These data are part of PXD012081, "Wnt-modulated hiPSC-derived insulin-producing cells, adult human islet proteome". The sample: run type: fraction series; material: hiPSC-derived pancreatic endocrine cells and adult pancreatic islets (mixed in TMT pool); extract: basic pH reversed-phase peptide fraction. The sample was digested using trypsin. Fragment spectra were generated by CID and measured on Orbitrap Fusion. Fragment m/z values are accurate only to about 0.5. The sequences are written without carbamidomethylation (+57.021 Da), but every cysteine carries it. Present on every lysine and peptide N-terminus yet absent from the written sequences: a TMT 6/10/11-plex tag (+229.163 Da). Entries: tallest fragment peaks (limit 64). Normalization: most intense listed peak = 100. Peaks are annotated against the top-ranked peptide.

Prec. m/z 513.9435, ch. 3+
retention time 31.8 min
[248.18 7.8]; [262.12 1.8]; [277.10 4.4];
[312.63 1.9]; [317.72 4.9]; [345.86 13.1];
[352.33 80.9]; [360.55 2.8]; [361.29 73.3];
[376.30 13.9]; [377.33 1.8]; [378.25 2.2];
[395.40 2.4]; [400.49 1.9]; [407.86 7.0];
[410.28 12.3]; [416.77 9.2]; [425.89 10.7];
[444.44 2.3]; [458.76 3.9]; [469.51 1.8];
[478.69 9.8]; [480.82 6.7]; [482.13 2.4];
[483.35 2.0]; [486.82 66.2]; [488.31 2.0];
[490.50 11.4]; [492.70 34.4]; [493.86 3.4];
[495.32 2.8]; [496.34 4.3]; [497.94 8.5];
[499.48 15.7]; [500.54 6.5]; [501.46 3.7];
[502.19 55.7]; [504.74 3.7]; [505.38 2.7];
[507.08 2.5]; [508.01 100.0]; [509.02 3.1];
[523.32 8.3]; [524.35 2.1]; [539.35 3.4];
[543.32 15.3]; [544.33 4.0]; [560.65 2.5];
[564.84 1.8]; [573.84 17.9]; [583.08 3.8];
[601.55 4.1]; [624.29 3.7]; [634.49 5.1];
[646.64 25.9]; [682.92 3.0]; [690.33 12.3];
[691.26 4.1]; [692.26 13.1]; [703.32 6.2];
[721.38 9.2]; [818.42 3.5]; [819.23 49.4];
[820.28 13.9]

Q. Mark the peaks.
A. 376.30 y1 +K, 523.32 y2 +M(+15.99), 624.29 y3 +T, 721.38 y4 +P, 361.29 y4^2, 425.89 y5^2 +E, 499.48 y6^2 +M(+15.99), 543.32 b3 +DVV, 690.33 b4 +M(+15.99), 345.86 b4^2, 410.28 b5^2 +E, 458.76 b6^2 +P, 352.33 y4-H2O^2, 416.77 y5-H2O^2, 573.84 b8-H2O^2, 508.01 precursor-H2O^3, 377.33 y1 13C, 524.35 y2 13C, 544.33 b3 13C, 691.26 b4 13C

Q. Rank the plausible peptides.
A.
* DVVM(+15.99)EPTM(+15.99)K	very strong

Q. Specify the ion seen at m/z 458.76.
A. m/z 458.76 corresponds to b6^2, i.e. the first 6 residues (DVVMEP), charge 2+.

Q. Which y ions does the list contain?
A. y1, y2, y3, y4, y5 and y6.